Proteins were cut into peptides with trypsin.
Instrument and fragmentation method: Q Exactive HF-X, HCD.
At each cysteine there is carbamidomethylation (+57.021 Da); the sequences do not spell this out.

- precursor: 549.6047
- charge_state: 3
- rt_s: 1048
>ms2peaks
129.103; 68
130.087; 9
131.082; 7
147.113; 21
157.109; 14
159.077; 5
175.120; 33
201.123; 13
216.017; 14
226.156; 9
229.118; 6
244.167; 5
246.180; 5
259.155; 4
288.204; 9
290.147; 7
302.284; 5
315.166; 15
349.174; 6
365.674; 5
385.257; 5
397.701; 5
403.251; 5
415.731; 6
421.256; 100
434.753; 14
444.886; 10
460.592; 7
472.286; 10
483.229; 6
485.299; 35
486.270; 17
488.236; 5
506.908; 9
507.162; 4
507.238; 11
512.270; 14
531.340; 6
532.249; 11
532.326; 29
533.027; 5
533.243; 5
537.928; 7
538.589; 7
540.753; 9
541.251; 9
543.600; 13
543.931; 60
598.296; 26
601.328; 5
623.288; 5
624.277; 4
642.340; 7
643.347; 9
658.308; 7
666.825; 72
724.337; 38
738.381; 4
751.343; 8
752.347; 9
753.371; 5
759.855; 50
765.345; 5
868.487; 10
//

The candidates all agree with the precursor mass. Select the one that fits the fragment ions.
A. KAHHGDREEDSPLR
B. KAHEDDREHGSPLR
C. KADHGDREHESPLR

(C)
b and y ions matched to peaks: 6 for A, 6 for B and 13 for C.

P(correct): 0.99
Peak labels: 157.109 is y1-H2O | 175.120 is y1 | 288.204 is y2 | 315.166 is b3 | 385.257 is y3 | 444.886 is y11^3 | 472.286 is y4 | 483.229 is y12^3 | 506.908 is y13^3 | 507.238 is y13^3 M+1 | 512.270 is y8^2 | 543.600 is precursor-H2O^3 | 543.931 is precursor-NH3^3 | 598.296 is y10^2 | 601.328 is y5 | 624.277 is b6 | 658.308 is y11-NH3^2 | 666.825 is y11^2 | 724.337 is y12^2 | 738.381 is y6 | 751.343 is y13-NH3^2 | 759.855 is y13^2